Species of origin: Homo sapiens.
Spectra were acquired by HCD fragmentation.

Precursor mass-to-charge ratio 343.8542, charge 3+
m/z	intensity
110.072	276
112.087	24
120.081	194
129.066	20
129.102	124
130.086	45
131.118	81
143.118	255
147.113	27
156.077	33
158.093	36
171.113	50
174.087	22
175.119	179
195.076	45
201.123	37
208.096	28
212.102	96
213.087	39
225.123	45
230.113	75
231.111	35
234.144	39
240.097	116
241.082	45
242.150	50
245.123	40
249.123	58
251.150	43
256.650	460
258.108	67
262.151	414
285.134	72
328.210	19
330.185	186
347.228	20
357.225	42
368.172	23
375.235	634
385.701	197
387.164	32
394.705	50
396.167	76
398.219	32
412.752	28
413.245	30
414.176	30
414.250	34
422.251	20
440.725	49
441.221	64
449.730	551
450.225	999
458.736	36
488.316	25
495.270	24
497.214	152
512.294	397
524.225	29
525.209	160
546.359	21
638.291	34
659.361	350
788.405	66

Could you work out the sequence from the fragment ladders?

The precursor at m/z 343.8542, charge 3+, has a neutral mass of 1028.541 Da.

y series, C-terminal residue first, counted from water plus a proton (19.018):
y1 175.119: +156.101 = R
y2 262.151: +87.032 = S
y3 375.235: +113.084 = L/I
y4 512.294: +137.059 = H
y5 659.361: +147.067 = F
y6 788.405: +129.044 = E
Last y ion to whole peptide (MH+): 241.14 = a gap consistent with L/I + Q

Putting the steps together: [gap 241.14]EFHLSR. This is not a full sequence. Read L as L or I.

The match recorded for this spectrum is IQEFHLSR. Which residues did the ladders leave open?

241.14 Da is IQ, whose residues add up to 241.143.
The peptide's calculated mass is 1028.540 Da.

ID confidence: 0.99
Explained peaks:
110.07	imm. H
112.09	imm. R-NH3
120.08	imm. F
158.09	y1-NH3
175.12	y1
201.12	int. LS
225.12	b2-NH3
230.11	int. QE-CO
240.10	int. QE-H2O
242.15	b2
245.12	y2-NH3
251.15	int. HL
256.65	y4^2+
258.11	int. QE
262.15	y2
285.13	int. FH
330.19	y5^2+
357.23	y3-H2O
375.24	y3
385.70	y6-H2O^2+
394.71	y6^2+
396.17	int. EFH-H2O
398.22	int. FHL
414.18	int. EFH
449.73	y7-H2O^2+
450.23	y7-NH3^2+
458.74	y7^2+
495.27	y4-NH3
512.29	y4
638.29	b5-NH3
659.36	y5
788.41	y6